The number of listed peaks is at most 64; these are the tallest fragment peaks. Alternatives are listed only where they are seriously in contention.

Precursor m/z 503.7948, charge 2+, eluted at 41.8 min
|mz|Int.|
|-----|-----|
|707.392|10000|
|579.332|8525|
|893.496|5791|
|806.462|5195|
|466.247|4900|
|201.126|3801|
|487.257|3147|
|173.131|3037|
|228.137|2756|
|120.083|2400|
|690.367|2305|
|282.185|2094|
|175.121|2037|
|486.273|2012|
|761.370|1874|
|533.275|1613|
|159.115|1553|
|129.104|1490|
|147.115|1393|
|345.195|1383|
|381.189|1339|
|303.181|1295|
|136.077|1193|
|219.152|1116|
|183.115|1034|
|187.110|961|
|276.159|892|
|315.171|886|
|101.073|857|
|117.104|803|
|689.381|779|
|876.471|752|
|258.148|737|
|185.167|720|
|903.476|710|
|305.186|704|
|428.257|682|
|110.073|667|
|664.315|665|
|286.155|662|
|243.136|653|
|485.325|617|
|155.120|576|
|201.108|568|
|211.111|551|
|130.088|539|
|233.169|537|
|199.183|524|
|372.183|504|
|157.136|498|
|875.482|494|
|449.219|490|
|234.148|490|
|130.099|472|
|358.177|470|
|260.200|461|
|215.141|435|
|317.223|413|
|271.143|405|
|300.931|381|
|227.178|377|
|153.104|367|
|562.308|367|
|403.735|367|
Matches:
#1 ISVQLYQR (prob. 50%)
#2 LSVQLYQR (prob. 50%)
Peak labels, assuming the first:
imm(Q) 101.073
imm(Y) 136.077
int(SV-CO) 159.115
a2+ 173.131
y1+ 175.121
b2-H2O+ 183.115
int(SV) 187.110
b2+ 201.126
int(VQ) 228.137
b3-H2O+ 282.185
y2-NH3+ 286.155
y2+ 303.181
int(SVQ) 315.171
y6++ 403.735
b4+ 428.257
y3-NH3+ 449.219
y3+ 466.247
y4-NH3+ 562.308
y4+ 579.332
y5-NH3+ 690.367
y5+ 707.392
y6+ 806.462
y7-H2O+ 875.482
y7-NH3+ 876.471
y7+ 893.496

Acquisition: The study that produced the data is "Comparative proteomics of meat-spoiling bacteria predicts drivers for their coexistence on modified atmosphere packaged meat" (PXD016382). Conditions of this sample: material: bacterial cells; medium: meat simulation medium; time: exponential growth phase. Digest: trypsin. The mass spectrometer used was Q Exactive HF-X, with HCD as the fragmentation method.